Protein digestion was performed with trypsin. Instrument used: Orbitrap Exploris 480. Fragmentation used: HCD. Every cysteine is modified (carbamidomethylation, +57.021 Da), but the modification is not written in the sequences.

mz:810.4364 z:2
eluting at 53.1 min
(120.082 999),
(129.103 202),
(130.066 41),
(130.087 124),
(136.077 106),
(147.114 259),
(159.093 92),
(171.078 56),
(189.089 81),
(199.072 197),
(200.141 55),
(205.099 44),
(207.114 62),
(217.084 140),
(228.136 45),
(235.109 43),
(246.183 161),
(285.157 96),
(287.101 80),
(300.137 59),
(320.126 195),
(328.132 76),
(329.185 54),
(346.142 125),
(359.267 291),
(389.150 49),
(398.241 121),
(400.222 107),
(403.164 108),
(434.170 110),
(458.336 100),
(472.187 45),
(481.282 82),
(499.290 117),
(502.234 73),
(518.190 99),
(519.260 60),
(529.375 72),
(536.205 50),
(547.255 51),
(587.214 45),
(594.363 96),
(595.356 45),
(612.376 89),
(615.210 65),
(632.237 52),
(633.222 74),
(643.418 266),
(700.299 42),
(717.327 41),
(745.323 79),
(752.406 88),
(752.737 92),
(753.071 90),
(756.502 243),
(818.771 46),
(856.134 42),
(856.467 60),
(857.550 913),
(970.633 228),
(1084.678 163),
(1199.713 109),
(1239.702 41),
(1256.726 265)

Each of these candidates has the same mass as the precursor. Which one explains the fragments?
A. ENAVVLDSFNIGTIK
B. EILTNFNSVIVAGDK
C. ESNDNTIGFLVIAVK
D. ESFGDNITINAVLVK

Candidate D: ESFGDNITINAVLVK. Matches among the b and y ions: 1 for A, 1 for B, 4 for C and 14 for D.

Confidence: near certain, 99%
Interpreted peaks: F immonium 120.082, y8 857.550, y3 359.267, y6 643.418, y12 1256.726, y1 147.114, y7 756.502, y9 970.633, y1-H2O 129.103, b2-H2O 199.072, internal FGD 320.126, y10 1084.678, y2 246.183, b2 217.084, b3-H2O 346.142, y1-NH3 130.087, internal INAV 398.241, internal FGDN 434.170, y11 1199.713, b4-H2O 403.164, internal TINA 400.222, y4 458.336, b5-H2O 518.190, internal NAV 285.157, a2 189.089, internal GDN 287.101, b7-H2O 745.323, b6-NH3 633.222, y5 529.375, internal SF-CO 207.114, internal NI-CO 200.141, internal NIT 329.185, b6-H2O 632.237, b5 536.205, internal NI 228.136, internal FG 205.099, internal SF 235.109, y12-NH3 1239.702